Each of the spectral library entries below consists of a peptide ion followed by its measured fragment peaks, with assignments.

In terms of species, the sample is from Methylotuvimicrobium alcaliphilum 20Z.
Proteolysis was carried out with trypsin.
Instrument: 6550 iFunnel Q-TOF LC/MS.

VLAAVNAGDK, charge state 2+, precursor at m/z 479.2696
72.0805 435 imm. V
86.0963 404 imm. L/I
129.1010 95 y1-18
143.1156 37
147.1120 43 y1
148.0594 33
156.0763 32
159.0951 93
171.1116 59 internal AV
175.0900 34
182.0797 35
185.1633 999 a2
199.1801 24
201.1285 63
203.0830 36
213.1613 632 b2
219.1321 131
234.1442 21
236.1419 21
244.1293 36 y2-18
251.1049 23
260.1579 117
261.0863 21
262.1429 32 y2
263.1373 99
278.1148 44
283.1278 31
284.1959 184 b3
295.1846 25
331.1576 54
336.1508 27
353.6942 27
355.2317 81 b4
410.2014 35
429.7378 45 y9^2
443.2381 22
444.8784 27
454.4306 49
468.9078 26
470.2018 24
471.7464 40
472.7336 159
473.2289 91
473.5533 28
481.2653 281
481.7434 113
488.1635 23
504.2436 78 y5
505.2381 57
590.3097 21
603.3066 152 y6
623.2977 27
633.3073 31
658.2947 26
674.3441 111 y7
675.3562 81
689.3387 33
706.3725 32
730.3342 22
745.3918 966 y8
747.3630 332
748.3510 53
790.3968 64
858.4662 112 y9
Assignment confidence: high

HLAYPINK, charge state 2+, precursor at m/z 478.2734
70.0648 162 imm. P
72.0805 155
84.0818 92 imm. K-17
86.0964 314 imm. L/I
87.0551 63 imm. N
110.0706 353 imm. H
112.0501 38
120.0805 52
129.1023 144 y1-18
136.0739 112 imm. Y
138.0798 40
143.1171 249
145.0964 46
147.1115 50 y1
157.1213 122
159.0757 52
171.1121 60
173.0925 48
183.1501 39
185.1578 293
186.1665 44
213.1597 324
219.1121 51
223.1553 252 a2
227.1183 45
233.1633 36
244.1288 87 y2-17
251.1492 352 b2
258.1400 42
261.1548 127 y2
267.1150 151
292.1467 85
293.1362 37
295.1394 116
299.1742 78
304.1779 57 b3-18
322.1849 43 b3
344.2171 41
395.6738 999
458.7149 39
460.2610 45
462.2364 71
469.2609 36 precursor-18^2
469.7616 45 precursor-17^2
470.7433 47
471.2916 65 y4
472.2800 144
473.1827 38
480.2555 258
480.7331 91
481.2676 336
481.7754 109
482.2620 48
485.2511 72 b4
634.3524 76 y5
646.3013 77
647.3495 36
661.3531 133
695.3823 126 b6
705.3895 171 y6
745.3714 264
790.3358 146
818.4753 67 y7
827.4338 35
Assignment confidence: fairly high

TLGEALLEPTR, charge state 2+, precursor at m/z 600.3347
70.0665 91 imm. P
72.0807 210
74.0600 182 a1
84.0429 81 imm. E-18
86.0963 671 imm. L/I
120.0792 99
127.0841 85
129.1026 130
132.1008 72
147.1132 65
155.0792 80
171.1115 85
183.1517 86
187.1437 296 a2
199.1436 64
204.1336 101
215.1389 353 b2
231.1704 97
244.1644 94 a3
246.1268 70
247.1262 116
272.1589 94 b3
302.2073 93
312.2304 93
325.2242 94
373.2180 226 y3
379.2104 87
384.2040 133
413.2733 103
434.2286 64
454.2256 62 b5-18
469.2237 92
470.2714 133
472.2397 77 b5
479.2335 63
479.7629 64
489.2411 64
502.2610 191 y4
513.5729 65
521.2676 62
567.0419 92
567.3151 65 b6-18
579.8433 73
582.3202 68
592.3398 94
592.7478 62
594.2806 192
602.3029 729
602.8740 232
603.2946 395
603.8548 999
615.3459 151 y5
648.8134 77
707.3032 64
723.8477 88
728.4221 129
738.9774 78
799.4670 85 y7
827.4512 76 b8
969.4366 93
985.5306 307 y9
988.5440 77
1003.5392 119
1042.6184 72
Assignment confidence: high